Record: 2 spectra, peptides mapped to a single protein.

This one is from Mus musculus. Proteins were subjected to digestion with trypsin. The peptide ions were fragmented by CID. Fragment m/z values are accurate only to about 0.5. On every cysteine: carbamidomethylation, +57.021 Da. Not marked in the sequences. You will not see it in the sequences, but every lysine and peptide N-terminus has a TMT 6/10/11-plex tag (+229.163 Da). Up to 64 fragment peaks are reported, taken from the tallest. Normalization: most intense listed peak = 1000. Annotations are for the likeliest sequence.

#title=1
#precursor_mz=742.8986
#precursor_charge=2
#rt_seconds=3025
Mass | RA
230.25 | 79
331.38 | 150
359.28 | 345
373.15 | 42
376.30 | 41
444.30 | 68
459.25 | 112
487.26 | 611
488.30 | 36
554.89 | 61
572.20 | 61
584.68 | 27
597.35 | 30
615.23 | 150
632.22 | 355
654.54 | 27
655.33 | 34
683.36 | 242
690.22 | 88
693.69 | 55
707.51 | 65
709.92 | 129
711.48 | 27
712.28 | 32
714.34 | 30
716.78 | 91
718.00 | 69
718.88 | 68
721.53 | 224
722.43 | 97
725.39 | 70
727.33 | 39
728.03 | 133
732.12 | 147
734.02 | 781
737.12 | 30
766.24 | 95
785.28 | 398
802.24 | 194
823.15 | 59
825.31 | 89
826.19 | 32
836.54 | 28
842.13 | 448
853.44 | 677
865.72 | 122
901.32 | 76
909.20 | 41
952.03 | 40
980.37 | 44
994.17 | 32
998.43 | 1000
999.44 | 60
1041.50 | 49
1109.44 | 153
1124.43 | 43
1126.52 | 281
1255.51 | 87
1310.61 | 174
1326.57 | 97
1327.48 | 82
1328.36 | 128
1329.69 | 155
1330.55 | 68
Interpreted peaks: 632.22 = y6; 373.15 = y7++ +L; 802.24 = y8 +G; 901.32 = y9 +V; 998.43 = y10 +P; 1126.52 = y11 +Q; 359.28 = b1 +E; 487.26 = b2 +Q; 683.36 = b4 +PV; 853.44 = b6 +GL; 1124.43 = b9 +PSS; 1310.61 = b11 +GE; 615.23 = y6-NH3; 727.33 = y7-H2O; 785.28 = y8-NH3; 980.37 = y10-H2O; 1109.44 = y11-NH3; 836.54 = b6-NH3; 459.25 = a2; 655.33 = a4; 712.28 = a5; 734.02 = p-H2O++; 488.30 = b2 13C; 999.44 = y10 13C
Best hit: EQPVGLPSSGER, secure, 99%

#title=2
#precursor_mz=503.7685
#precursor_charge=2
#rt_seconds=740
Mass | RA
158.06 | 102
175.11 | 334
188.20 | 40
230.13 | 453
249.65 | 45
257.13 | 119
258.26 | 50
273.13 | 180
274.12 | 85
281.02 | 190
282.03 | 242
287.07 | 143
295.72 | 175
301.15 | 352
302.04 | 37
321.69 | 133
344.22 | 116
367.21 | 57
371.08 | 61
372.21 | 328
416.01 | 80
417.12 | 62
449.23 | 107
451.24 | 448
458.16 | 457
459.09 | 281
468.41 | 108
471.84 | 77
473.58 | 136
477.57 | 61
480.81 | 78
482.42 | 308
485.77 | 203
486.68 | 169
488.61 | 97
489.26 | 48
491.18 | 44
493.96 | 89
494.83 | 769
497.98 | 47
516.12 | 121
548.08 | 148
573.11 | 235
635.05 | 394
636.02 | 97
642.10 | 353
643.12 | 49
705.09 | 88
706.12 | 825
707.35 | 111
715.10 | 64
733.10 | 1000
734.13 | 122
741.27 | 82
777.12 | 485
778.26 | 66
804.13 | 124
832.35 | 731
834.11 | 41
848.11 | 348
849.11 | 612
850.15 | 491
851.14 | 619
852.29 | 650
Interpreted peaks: 175.11 = y1 +R; 491.18 = y4 +GCV; 548.08 = y5 +G; 635.05 = y6 +S; 706.12 = y7 +A; 301.15 = b1 +A; 372.21 = b2 +A; 516.12 = b4 +SG; 573.11 = b5 +G; 733.10 = b6 +C; 832.35 = b7 +V; 416.01 = y3-H2O; 497.98 = b4-H2O; 715.10 = b6-H2O; 273.13 = a1; 344.22 = a2; 494.83 = p-H2O++; 636.02 = y6 13C; 734.13 = b6 13C
Best hit: AASGGCVR, secure, 99%

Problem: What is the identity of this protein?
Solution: RNA polymerase II subunit A C-terminal domain phosphatase (Ctdp1, Q7TSG2).

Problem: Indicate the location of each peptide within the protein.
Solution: AASGGCVR (68-75), EQPVGLPSSGER (894-905).

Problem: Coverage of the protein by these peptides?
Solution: Of the 960 residues in the protein, the peptides cover 20, or 2%.